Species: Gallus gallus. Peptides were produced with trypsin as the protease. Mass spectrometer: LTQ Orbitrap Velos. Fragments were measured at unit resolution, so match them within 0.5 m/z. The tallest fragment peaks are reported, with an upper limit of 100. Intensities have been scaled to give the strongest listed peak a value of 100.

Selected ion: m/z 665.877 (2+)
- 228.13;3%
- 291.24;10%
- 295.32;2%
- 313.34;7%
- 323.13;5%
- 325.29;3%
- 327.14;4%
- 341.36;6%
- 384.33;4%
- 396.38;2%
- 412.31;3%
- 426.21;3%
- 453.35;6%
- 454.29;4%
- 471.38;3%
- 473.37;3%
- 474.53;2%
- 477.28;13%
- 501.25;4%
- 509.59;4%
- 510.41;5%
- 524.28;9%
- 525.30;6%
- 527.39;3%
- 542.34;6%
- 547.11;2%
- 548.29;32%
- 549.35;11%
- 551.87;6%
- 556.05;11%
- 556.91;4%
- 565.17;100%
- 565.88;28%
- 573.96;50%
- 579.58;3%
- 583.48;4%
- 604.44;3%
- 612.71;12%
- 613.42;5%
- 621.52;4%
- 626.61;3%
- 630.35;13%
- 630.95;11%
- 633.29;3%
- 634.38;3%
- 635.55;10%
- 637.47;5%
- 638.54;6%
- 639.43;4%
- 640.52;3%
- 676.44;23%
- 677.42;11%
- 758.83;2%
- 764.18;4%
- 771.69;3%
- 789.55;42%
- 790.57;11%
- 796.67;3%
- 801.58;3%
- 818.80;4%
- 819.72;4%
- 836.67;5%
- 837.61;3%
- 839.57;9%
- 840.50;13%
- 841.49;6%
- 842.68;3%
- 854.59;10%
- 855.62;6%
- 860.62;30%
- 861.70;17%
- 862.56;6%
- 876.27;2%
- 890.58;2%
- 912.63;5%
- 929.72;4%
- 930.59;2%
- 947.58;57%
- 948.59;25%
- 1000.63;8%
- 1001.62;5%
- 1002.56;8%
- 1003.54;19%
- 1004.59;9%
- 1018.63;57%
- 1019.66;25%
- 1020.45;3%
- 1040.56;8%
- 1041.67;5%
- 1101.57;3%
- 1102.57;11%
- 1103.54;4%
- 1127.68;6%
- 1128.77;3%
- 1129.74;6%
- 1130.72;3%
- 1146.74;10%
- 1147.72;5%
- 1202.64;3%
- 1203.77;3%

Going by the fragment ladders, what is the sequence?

Precursor (2+) at m/z 665.877: neutral mass 1329.739 Da.

y ions, from the C-terminus, starting at water plus a proton (19.018):
y ion 291.24: +272.22 = an unassigned stretch
y ion 477.28: +186.04 = W
y ion 548.29: +71.01 = A
y ion 676.44: +128.15 = K/Q
y ion 789.55: +113.11 = L/I
y ion 860.62: +71.07 = A
y ion 947.58: +86.96 = S
y ion 1018.63: +71.05 = A
y ion 1146.74: +128.11 = K/Q
From: last y ion; to: whole peptide (MH+); difference: 184.01 = a gap, perhaps A + L/I, or P + S

Series: b; read from: N-terminus; start: a proton (1.007):
b ion 313.34: +312.33 = perhaps R + R
b ion 384.33: +70.99 = A
b ion 471.38: +87.05 = S
b ion 542.34: +70.96 = A
b ion 854.59: +312.25 = perhaps R + R
b ion 1040.56: +185.97 = W
b ion 1127.68: +87.12 = S
How far from the last b ion to MH+ minus water? 185.06 = a gap, perhaps A + N, or G + K/Q

So far the sequence reads {184.01}(K/Q)ASAL(K/Q)AWS{185.06}, with masses in place of the unread parts. Mass does not tell L from I, so L stands for either.

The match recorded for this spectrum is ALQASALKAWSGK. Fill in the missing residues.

AL accounts for the 184.01 gap (calc. 184.121).
GK accounts for the 185.06 gap (calc. 185.116).
The peptide's calculated mass is 1329.740 Da.

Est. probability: 0.99
Peak annotations: y9 (947.58), y10 (1018.63), y11^2 (573.96), y7 (789.55), y5 (548.29), y8 (860.62), y9 M+1 (948.59), y10 M+1 (1019.66), y6 (676.44), y8 M+1 (861.70), y12^2 (630.35), y4 (477.28), y7 M+1 (790.57), y5 M+1 (549.35), y6 M+1 (677.42), y11 (1146.74), y3 (291.24), b9 (854.59), b6-18 (524.28), b10 (1040.56), y10-18 (1000.63), b3 (313.34), b6 (542.34), b11 (1127.68), b9 M+1 (855.62), b5-18 (453.35), b10 M+1 (1041.67), b7-18 (637.47), y11 M+1 (1147.72), b4 (384.33), b11 M+1 (1128.77), b5 (471.38), b3-18 (295.32)